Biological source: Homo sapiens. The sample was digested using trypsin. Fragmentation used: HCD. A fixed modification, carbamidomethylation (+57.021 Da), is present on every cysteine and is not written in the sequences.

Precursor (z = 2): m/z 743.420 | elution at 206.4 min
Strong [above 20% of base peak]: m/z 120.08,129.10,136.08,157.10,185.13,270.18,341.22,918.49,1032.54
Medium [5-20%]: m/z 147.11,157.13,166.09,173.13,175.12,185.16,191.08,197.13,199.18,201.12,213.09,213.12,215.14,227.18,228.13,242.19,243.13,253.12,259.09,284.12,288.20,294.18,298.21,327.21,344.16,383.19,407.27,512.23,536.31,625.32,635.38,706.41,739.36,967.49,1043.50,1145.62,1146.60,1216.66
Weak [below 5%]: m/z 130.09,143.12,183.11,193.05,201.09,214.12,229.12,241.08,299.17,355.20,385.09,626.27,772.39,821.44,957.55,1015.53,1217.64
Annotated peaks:
120.08 → imm F
129.10 → a1
130.09 → y1-17
147.11 → y1
157.10 → b1
157.13 → internal LA-28
185.13 → internal LA
201.12 → internal VE-28
213.09 → internal PD
215.14 → internal EL-28
228.13 → internal LN
229.12 → internal VE
242.19 → a2
243.13 → internal EL
270.18 → b2
284.12 → internal PDA
294.18 → y2
298.21 → internal LAL
299.17 → internal ALN
341.22 → b3
383.19 → internal PDAV
407.27 → y3
512.23 → internal PDAVE
536.31 → y4
625.32 → internal PDAVEL
635.38 → y5
706.41 → y6
821.44 → y7
918.49 → y8
1032.54 → y9
1145.62 → y10
1216.66 → y11
Top candidate: (+43.01)-LLALNPDAVELFK
P(correct): 99%
Mods: carbamylation on the N-terminus; Calculated mass: 1484.8239 Da; Bonds covered: 12 of 12; Source protein: Ubiquitin-associated domain-containing protein 1 (UBAC1, Q9BSL1); Location: 166-178; Organism: Homo sapiens; Measured neutral mass: 1484.825 Da